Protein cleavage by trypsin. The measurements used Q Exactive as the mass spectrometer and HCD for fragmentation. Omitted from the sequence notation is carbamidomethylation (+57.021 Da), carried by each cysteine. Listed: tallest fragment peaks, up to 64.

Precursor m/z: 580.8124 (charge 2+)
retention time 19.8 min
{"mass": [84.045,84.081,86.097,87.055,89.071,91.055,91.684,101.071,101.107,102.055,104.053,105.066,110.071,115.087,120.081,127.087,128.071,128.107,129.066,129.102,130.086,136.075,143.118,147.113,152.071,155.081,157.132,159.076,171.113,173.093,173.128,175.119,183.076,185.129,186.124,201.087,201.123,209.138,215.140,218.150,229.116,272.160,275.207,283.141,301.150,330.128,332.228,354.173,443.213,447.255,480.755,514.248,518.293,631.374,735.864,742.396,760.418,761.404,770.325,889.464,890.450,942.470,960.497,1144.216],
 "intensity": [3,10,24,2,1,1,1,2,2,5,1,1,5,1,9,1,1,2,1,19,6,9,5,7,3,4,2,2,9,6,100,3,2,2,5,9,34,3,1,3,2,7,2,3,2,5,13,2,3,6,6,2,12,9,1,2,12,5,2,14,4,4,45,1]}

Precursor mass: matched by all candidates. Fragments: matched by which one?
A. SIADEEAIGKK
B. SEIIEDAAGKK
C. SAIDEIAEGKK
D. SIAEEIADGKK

It's D: SIAEEIADGKK. Looking at matched b and y ions, we get 8 for A, 3 for B, 6 for C and 12 for D.

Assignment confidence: almost certain
Assignments: 147.113 (y1); 275.207 (y2); 332.228 (y3); 447.255 (y4); 518.293 (y5); 631.374 (y6); 760.418 (y7); 889.464 (y8); 960.497 (y9); 480.755 (y9 2+); 201.123 (b2); 272.160 (b3); 129.102 (y1-H2O); 130.086 (y1-NH3); 173.128 (a2); 157.132 (int IA-CO); 173.093 (int AE-CO); 183.076 (int AE-H2O); 185.129 (int IA); 186.124 (int GK); 201.087 (int AE); 301.150 (int DGK); 330.128 (int AEE); 443.213 (int IAEE); 84.045 (immonium E-H2O); 84.081 (immonium K-NH3); 86.097 (immonium L/I); 101.107 (immonium K); 102.055 (immonium E)